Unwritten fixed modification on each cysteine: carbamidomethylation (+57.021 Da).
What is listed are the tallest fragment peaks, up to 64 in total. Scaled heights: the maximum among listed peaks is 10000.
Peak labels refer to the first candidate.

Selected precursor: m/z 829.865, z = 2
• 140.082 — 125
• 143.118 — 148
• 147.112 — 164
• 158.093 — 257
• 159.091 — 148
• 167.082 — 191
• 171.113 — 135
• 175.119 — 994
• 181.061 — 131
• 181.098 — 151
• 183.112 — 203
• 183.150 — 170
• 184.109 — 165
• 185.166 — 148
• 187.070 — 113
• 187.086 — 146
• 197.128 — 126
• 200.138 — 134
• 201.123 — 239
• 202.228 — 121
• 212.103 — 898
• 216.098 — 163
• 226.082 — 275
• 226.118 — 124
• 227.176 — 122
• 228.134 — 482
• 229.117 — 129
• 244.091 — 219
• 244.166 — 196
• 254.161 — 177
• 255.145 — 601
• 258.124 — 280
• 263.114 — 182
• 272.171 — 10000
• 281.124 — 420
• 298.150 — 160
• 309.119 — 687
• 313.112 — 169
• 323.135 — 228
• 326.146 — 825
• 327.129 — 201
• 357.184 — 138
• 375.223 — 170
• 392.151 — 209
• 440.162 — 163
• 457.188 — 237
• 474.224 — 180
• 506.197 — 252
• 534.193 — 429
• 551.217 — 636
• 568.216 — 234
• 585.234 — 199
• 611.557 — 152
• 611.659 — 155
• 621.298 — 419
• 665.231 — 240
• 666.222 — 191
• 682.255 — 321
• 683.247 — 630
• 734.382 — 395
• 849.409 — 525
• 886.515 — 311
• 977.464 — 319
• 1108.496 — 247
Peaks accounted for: y1 +R 175.119, y2 +P 272.171, y4 +SD 474.224, y5 +F 621.298, y6 +L 734.382, y7 +D 849.409, y8 +Q 977.464, y9 +M 1108.496, b2 +(pyro)-QN 226.082, b3 +P 323.135, b5 +NN 551.217, b6 +M 682.255, y1-NH3 158.093, y2-H2O 254.161, y2-NH3 255.145, b5-NH3 534.193, b6-NH3 665.231, int NP-CO 184.109, int DL-CO 201.123, int NP 212.103, int QD-CO 216.098, int DL 229.117, int QD 244.091, int NPN 326.146, int PNNM 457.188
Rank 1: (pyro)-QNPNNMQDLFSDPR 99%
From protein: Heat shock protein sti1 (MMYC01_203500, A0A175W6P7)
Neutral mass: 1657.715 Da

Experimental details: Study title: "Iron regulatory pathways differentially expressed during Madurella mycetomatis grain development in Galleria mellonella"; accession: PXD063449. The specimen is from Madurella mycetomatis. Experimental condition: strain: MM55; material: mycelia; treatment: iron limitation; time: 7 days; medium: iron-deplete yeast nitrogen base with glucose and glutamine, pH 6.5; extract: SDS lysate, FASP tryptic digest. Protein digestion was performed with trypsin. Instrument: Q Exactive (fragmentation by HCD).